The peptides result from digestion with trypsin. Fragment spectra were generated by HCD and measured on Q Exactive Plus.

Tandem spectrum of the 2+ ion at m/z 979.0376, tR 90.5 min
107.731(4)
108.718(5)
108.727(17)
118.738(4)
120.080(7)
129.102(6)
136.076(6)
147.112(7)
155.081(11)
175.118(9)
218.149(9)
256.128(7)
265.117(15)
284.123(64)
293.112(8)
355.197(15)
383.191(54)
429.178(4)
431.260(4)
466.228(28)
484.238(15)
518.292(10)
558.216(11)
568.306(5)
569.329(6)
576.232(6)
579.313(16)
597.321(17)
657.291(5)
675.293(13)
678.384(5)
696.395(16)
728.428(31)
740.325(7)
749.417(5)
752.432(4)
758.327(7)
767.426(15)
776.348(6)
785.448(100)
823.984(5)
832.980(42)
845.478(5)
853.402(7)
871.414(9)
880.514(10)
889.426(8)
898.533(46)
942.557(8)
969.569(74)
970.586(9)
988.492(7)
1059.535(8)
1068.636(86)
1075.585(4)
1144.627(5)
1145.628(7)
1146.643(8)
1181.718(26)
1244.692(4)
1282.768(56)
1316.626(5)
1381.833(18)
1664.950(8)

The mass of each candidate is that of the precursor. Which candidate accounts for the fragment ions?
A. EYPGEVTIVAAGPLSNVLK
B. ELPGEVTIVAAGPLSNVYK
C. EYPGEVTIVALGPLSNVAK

C
Totals of matched b and y ions: 16 for A, 1 for B and 21 for C.

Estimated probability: 99%
Assigned peaks: y1-H2O at 129.10; imm. Y at 136.08; y1 at 147.11; internal PG at 155.08; y2 at 218.15; a2 at 265.12; internal PGE at 284.12; b2 at 293.11; internal GPLS at 355.20; internal PGEV at 383.19; b4-H2O at 429.18; y4 at 431.26; internal PGEVT at 484.24; y5 at 518.29; b5-H2O at 558.22; b5 at 576.23; internal PGEVTI at 597.32; b6-H2O at 657.29; b6 at 675.29; y7 at 728.43; b7-H2O at 758.33; b7 at 776.35; y8 at 785.45; y17 2+ at 832.98; b8-H2O at 871.41; y9-H2O at 880.51; b8 at 889.43; y9 at 898.53; y10 at 969.57; b9 at 988.49; b10 at 1059.54; y11 at 1068.64; y12 at 1181.72; y13 at 1282.77; y14 at 1381.83; y17 at 1664.95